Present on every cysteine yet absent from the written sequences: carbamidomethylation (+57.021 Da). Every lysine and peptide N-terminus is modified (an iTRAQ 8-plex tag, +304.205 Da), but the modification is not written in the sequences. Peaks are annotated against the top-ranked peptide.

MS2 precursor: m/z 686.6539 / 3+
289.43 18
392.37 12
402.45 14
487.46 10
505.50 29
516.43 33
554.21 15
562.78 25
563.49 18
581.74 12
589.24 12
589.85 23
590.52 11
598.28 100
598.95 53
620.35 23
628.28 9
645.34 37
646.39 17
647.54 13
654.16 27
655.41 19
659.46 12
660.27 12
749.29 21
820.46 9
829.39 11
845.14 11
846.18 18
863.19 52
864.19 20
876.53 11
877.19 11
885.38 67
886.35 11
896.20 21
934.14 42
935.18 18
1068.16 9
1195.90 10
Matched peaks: 598.28 (b8++) | 885.38 (b12++) | 863.19 (y6) | 645.34 (y5) | 516.43 (y4) | 505.50 (b2) | 562.78 (b7++) | 620.35 (b3) | 749.29 (b4) | 864.19 (y6 13C) | 655.41 (y10++) | 646.39 (y5 13C) | 402.45 (y3) | 589.24 (b8-H2O++) | 581.74 (y9++) | 392.37 (b1) | 876.53 (b12-H2O++) | 487.46 (b2-H2O) | 628.28 (y5-NH3)
Match: SIDEM[+15.9949]NNAW[+31.9898]ENLNR (90%)
PTMs: oxidation on M5 and dioxidation on W9 | Chemical formula: C77[13C]7H132N25[15N]O32S | Precursor mass error: -1.4 ppm | Matched intensity: 59% | Observed mass: 2056.940 Da | Residues whose order the peaks leave open: N13-R14

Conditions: The sample derives from Rattus rattus. For digestion, trypsin was used. Acquisition details: instrument LTQ Orbitrap Velos, fragmentation CID. Fragments were measured at unit resolution, so match them within 0.5 m/z.